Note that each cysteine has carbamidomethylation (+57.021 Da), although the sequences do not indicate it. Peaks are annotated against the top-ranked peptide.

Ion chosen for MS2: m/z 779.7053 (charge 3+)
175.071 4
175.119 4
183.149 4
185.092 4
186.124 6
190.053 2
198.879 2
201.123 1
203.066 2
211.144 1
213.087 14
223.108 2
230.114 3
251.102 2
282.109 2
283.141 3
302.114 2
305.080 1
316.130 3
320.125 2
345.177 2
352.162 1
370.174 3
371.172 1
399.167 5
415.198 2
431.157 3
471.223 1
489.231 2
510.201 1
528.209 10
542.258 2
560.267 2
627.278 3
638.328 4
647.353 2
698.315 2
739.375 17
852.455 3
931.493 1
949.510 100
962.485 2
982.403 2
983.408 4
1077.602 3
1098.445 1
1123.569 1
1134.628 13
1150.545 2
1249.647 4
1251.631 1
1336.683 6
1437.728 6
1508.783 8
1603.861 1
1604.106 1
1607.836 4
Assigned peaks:
175.12: y1 +R
638.33: y5
739.38: y6 +T
852.46: y7 +I
949.51: y8 +P
1077.60: y9 +K
1134.63: y10 +G
1249.65: y11 +D
1336.68: y12 +S
1437.73: y13 +T
1508.78: y14 +A
1607.84: y15 +V
203.07: b2 +DS
931.49: y8-H2O
282.11: b3-H2O
983.41: b9-H2O
175.07: a2
183.15: internal-PI-CO
185.09: internal-SP
186.12: internal-GK
211.14: internal-PI
213.09: internal-PD
302.11: internal-DW
316.13: internal-WE
399.17: internal-PDW
415.20: internal-WEV
431.16: internal-DWE
528.21: internal-PDWE
627.28: internal-PDWEV
698.32: internal-PDWEVA
Top candidate: DSPDWEVATSDGKPITSNYVR
Match probability: 0.99
Modifications: none; Chemical formula: C101H153N27O37; Explained intensity: 84%; Bonds covered: 13 of 20; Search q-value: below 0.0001; Residues the ladder does not order: D1-S2, P3-E6, S17-V20

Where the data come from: The sample was obtained from Schistosoma mansoni. The sample: material: esophageal fragment; time: adult, 45 days after mouse infection. Proteins were digested with trypsin.